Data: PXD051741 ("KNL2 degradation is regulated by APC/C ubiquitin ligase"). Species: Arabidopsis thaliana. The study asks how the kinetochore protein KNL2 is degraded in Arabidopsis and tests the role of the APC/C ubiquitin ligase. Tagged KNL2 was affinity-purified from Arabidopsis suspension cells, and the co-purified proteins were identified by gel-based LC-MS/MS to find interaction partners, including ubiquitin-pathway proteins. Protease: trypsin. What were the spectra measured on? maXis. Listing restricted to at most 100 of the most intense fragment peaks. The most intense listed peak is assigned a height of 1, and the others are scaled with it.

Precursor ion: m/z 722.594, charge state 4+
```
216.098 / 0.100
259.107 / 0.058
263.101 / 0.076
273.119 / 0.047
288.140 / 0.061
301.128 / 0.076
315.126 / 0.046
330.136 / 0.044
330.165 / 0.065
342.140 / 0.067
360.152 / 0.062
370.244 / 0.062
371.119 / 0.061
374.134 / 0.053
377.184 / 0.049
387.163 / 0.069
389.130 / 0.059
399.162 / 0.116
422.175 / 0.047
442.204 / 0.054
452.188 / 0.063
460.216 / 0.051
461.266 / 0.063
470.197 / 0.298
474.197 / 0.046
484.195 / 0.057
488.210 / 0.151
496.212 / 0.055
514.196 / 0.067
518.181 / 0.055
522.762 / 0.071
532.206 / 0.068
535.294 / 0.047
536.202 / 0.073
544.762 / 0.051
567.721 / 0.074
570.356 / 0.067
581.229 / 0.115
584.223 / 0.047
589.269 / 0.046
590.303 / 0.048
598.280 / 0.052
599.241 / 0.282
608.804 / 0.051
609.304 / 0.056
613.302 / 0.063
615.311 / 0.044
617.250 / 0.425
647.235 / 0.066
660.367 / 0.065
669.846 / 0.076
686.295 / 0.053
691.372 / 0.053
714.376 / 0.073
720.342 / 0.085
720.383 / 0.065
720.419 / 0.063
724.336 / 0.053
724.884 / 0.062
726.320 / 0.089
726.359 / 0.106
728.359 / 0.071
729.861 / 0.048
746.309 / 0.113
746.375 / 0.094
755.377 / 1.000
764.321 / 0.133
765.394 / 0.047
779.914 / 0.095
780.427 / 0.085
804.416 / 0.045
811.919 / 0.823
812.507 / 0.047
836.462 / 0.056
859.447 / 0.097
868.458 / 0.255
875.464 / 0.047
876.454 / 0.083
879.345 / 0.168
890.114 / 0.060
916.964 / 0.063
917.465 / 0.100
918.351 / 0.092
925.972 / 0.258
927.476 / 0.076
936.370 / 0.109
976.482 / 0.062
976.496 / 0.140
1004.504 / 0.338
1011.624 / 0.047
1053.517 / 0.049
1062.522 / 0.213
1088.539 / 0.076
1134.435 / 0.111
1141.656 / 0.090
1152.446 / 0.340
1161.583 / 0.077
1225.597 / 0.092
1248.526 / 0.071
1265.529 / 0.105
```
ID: TGGGSGAEFDGTDLIGNIHTEHLM[Oxidation]NTVK, probability 0.99
Monoisotopic mass: 2886.3454 Da
Intensity explained: 62%
Backbone bonds with an ion: 15 of 27
Assigned peaks:
m/z 216.098: b3+
m/z 263.101: int FD
m/z 273.119: b4+
m/z 330.165: int TDL
m/z 342.140: b5-H2O+
m/z 360.152: b5+
m/z 389.130: int DGTD
m/z 399.162: b6-H2O+
m/z 460.216: a7+
m/z 470.197: b7-H2O+
m/z 488.210: b7+
m/z 590.303: y5-H2O+
m/z 599.241: b8-H2O+
m/z 613.302: y10++
m/z 617.250: b8+
m/z 669.846: y11++
m/z 746.309: b9-H2O+
m/z 746.375: y13-H2O++
m/z 755.377: y13++
m/z 764.321: b9+
m/z 779.914: y14-CH4SO++
m/z 811.919: y14++
m/z 836.462: y15-CH4SO++
m/z 859.447: y15-H2O++
m/z 868.458: y15++
m/z 879.345: b10+
m/z 916.964: y16-H2O++
m/z 917.465: y16-NH3++
m/z 918.351: b11-H2O+
m/z 925.972: y16++
m/z 936.370: b11+
m/z 976.496: y17++
m/z 1053.517: y19-H2O++
m/z 1062.522: y19++
m/z 1088.539: y9+
m/z 1134.435: b13-H2O+
m/z 1152.446: b13+
m/z 1225.597: y10+
m/z 1265.529: b14+